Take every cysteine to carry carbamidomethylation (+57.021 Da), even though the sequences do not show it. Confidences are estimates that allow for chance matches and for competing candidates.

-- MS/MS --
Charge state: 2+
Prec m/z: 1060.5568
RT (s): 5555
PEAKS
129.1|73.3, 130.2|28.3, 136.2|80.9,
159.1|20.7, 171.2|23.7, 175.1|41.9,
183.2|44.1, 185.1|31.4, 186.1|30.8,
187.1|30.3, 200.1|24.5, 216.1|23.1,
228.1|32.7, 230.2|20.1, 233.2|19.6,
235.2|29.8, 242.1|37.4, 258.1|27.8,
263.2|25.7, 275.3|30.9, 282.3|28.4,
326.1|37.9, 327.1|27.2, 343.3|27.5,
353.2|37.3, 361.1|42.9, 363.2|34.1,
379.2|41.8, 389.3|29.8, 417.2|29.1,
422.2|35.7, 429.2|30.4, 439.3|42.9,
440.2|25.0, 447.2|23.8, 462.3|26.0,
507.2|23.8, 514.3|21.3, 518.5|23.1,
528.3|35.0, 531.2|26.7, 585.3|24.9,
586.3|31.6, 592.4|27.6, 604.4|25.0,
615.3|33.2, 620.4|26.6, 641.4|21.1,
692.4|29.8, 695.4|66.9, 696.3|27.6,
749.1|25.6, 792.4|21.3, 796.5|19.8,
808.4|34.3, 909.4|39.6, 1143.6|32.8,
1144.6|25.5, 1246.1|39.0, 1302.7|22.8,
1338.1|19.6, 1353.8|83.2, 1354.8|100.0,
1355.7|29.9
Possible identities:
1. YSQAGLFPIAYTIGTDFKK - very strong, 99%
Mass error: +0.0 ppm
Explained intensity: 31%
Bond coverage: 10 of 18
Protein match: Nitroreductase (MSMEI_1596, I7G631)
Organism: Mycolicibacterium smegmatis
Residues the ladder does not order: Y1-Q3, A4-G5, P8-I9, A10-Y11, G14-D16
Fragment ions: 275.3 is y(2) +KK; 422.2 is y(3) +F; 695.4 is y(6) +GTD; 808.4 is y(7) +I; 909.4 is y(8) +T; 1143.6 is y(10) +AY; 1353.8 is y(12) +PI; 379.2 is b(3) +YSQ; 507.2 is b(5) +AG; 620.4 is b(6) +L; 129.1 is y(1)-H2O; 258.1 is y(2)-NH3; 233.2 is b(2)-H2O; 361.1 is b(3)-H2O; 592.4 is a(6); 696.3 is y(6) 13C; 1144.6 is y(10) 13C

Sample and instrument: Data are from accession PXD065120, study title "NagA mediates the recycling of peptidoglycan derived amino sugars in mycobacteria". Source organism: Mycolicibacterium smegmatis. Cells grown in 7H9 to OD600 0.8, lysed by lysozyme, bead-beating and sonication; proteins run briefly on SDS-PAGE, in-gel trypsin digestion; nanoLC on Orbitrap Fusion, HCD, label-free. Experimental condition: material: whole cells; medium: Middlebrook 7H9; time: mid-exponential phase (OD600 0.8); genotype: wild type. Proteins were proteolysed with trypsin. What were the spectra measured on? Orbitrap Fusion. The fragment scans are low resolution (about ±0.5 m/z).